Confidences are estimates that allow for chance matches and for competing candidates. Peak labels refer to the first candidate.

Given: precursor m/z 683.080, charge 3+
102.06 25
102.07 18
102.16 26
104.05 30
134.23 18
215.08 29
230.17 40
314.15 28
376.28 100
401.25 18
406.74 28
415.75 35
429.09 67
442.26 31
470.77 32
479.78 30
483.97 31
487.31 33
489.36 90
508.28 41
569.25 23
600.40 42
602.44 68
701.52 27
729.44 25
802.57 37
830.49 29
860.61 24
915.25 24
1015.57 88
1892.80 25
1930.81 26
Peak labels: 376.28 is y1 +K[+229.1629]; 489.36 is y2 +I; 602.44 is y3 +L; 701.52 is y4 +V; 802.57 is y5 +T; 487.31 is b3 +[+229.1629]-SLG; 600.40 is b4 +I; 729.44 is b5 +E; 830.49 is b6 +T; 1015.57 is b9 +AGG; 102.06 is imm. E; 104.05 is imm. M; 230.17 is intact tag
Putative peptide: [+229.1629]-SLGIETAGGVMTVLIK[+229.1629]
Conf.: 85%
Alternatives: [+229.1629]-SLGLETAGGVMTVLIK[+229.1629], 15%
I/L variants: identical fragment masses.
Mods: a TMT 6/10/11-plex tag on the N-terminus and a TMT 6/10/11-plex tag on K16 | Formula: C86[13C]8H165N19[15N]2O26S | Calculated monoisotopic mass: 2046.2164 Da | Bond coverage: 10 of 15 | Residues the ladder does not order: S1-G3, A7-G9, V10-M11

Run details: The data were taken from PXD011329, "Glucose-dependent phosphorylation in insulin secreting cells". The biological material was derived from Rattus norvegicus. Sample details: strain: INS-1E; material: cell lysate; medium: Krebs-Ringer bicarbonate HEPES buffer; multiplexed conditions: high glucose 16.7 mM and low glucose 2.5 mM at 5, 30 and 60 min. The enzyme used for digestion was trypsin. The instrument was LTQ Orbitrap Elite.